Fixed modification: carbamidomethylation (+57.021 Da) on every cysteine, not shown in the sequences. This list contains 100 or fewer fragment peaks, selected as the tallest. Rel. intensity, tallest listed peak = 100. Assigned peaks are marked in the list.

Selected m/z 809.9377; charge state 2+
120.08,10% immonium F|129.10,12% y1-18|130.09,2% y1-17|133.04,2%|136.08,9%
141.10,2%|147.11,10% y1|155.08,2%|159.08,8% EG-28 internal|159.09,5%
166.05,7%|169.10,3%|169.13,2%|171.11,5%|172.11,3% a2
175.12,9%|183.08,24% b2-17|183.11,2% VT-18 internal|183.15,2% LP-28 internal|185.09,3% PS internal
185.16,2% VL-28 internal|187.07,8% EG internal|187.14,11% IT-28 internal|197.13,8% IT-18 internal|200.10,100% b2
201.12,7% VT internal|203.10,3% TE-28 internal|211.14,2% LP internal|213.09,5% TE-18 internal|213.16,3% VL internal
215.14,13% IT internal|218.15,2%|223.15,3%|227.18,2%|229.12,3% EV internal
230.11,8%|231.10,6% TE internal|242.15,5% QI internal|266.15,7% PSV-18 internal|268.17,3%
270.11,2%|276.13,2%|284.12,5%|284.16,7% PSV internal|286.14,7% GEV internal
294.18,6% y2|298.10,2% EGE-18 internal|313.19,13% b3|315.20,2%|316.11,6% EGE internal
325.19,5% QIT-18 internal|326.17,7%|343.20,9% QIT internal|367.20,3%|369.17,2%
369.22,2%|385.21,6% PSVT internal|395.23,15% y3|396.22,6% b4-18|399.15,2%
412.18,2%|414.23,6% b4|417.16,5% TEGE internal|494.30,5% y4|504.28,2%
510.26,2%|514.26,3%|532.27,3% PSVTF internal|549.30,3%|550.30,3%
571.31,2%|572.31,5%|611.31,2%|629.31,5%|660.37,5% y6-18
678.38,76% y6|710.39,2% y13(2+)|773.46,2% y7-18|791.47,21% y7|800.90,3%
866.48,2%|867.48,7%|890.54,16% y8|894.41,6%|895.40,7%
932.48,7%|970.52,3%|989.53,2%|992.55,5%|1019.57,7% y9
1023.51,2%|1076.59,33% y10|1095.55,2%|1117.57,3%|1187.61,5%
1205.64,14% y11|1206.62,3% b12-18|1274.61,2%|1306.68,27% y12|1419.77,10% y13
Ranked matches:
#1 AQITEGEVLPSVTFK (confidence 99%)
PTMs: none | Chemical formula: C73H119N17O24 | Mass error: -0.3 ppm | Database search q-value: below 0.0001 | Protein: Thioredoxin domain-containing protein (PANT1444_LOCUS19807, A0A7S0NEU8) | Species: Phaeocystis antarctica | Measured neutral mass: 1617.861 Da | Stretches of unproven order: A1-Q2, P10-S11

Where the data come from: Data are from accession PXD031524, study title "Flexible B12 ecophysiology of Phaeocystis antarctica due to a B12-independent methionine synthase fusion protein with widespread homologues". The sample was prepared from Phaeocystis antarctica. Protein cleavage by trypsin. Recorded on Q Exactive.